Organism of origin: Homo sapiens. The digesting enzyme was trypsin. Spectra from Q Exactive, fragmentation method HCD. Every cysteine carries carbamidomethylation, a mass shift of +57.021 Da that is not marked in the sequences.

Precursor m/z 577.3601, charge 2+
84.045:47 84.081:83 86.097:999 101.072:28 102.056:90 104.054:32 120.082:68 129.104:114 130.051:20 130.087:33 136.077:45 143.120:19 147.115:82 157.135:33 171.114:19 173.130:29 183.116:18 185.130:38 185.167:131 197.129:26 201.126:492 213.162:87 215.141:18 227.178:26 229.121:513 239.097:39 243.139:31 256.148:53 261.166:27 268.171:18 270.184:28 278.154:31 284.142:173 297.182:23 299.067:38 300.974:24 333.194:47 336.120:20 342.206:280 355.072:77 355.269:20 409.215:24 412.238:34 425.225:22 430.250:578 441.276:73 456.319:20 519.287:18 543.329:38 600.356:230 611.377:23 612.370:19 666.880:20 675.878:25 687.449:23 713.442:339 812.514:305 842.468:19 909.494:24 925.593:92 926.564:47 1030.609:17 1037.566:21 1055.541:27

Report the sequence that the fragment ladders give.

The precursor ion at m/z 577.3601 carries charge 2+, so its neutral mass is 1152.706 Da.

y ions: C-terminus first, starting mass water plus a proton (19.018):
y1 147.115: +128.097 = K
y2 333.194: +186.079 = W
y3 430.250: +97.056 = P
y4 543.329: +113.079 = L/I
y5 600.356: +57.027 = G
y6 713.442: +113.086 = L/I
y7 812.514: +99.072 = V
y8 925.593: +113.079 = L/I
Between the last y ion and the whole peptide (MH+): 228.12 = a gap that fits D + L/I, or E + V (order open)

Start at 1.007 (a proton) and follow the b series from the N-terminus:
b2 229.121: +228.114 = a gap that fits D + L/I, or E + V (order open)
b3 342.206: +113.085 = L/I
b4 441.276: +99.070 = V
b6 611.377: +170.101 = a gap that fits A + V, or G + L/I (order open)

That gives <228.114>LVLGLPWK; these steps do not settle the rest. Leu and Ile weigh the same, so both are written L.

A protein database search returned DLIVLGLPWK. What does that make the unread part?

The gap of 228.114 is DL, calculated 228.111.
Total: 1152.691 Da calculated, 1152.706 Da from the precursor.

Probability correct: 99%
Peak labels:
* 147.115 = y1 +K
* 333.194 = y2 +W
* 430.250 = y3 +P
* 543.329 = y4 +L
* 600.356 = y5 +G
* 713.442 = y6 +L
* 812.514 = y7 +V
* 925.593 = y8 +I
* 229.121 = b2 +DL
* 342.206 = b3 +I
* 441.276 = b4 +V
* 611.377 = b6 +LG
* 129.104 = y1-18
* 130.087 = y1-17
* 412.238 = y3-18
* 201.126 = a2
* 143.120 = int LG-28
* 171.114 = int LG
* 185.167 = int IV-28
* 213.162 = int IV
* 227.178 = int LI
* 256.148 = int PW-28
* 268.171 = int GLP
* 270.184 = int VLG
* 284.142 = int PW
* 84.081 = imm. K-17
* 86.097 = imm. L/I